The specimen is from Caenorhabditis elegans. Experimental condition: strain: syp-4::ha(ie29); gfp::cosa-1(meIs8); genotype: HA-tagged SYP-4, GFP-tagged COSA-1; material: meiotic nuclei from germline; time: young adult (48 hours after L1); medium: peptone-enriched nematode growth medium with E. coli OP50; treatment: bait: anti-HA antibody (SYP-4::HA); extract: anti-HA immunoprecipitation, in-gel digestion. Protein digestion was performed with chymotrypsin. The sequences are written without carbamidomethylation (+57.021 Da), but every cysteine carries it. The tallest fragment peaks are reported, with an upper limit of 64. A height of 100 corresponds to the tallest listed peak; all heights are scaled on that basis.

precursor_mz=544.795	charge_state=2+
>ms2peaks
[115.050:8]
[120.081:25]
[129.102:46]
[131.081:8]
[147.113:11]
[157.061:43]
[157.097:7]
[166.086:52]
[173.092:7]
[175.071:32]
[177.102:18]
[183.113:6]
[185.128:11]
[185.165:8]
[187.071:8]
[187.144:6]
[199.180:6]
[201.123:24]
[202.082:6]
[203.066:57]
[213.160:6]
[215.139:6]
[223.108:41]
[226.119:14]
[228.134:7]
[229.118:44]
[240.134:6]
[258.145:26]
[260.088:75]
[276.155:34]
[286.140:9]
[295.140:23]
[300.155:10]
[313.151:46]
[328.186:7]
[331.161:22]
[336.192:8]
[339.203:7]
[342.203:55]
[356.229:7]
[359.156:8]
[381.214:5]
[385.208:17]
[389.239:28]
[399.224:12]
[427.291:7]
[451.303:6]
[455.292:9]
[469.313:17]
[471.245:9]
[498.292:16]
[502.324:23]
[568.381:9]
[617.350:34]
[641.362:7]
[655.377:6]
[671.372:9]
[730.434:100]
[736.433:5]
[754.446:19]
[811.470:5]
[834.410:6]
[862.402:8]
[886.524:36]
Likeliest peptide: SDGVLDLIEK
Confidence in the match: firm
PTMs: none
Calculated mass: 1087.5761 Da
Intensity explained: 50%
Bond coverage: 8 of 9
Species: Caenorhabditis elegans
Observed mass: 1087.575 Da
Specificity: one end was not made by the enzyme
Order not shown by the fragments: S1-D2
Fragment ions: {"129.10": "y1-H2O", "147.11": "y1", "175.07": "a2", "203.07": "b2", "258.15": "y2-H2O", "260.09": "b3", "276.16": "y2", "328.19": "internal-VLD", "331.16": "a4", "342.20": "internal-LDL", "359.16": "b4", "385.21": "internal-DGVL", "389.24": "y3", "471.25": "internal-DLIE", "502.32": "y4", "617.35": "y5", "730.43": "y6", "886.52": "y8"}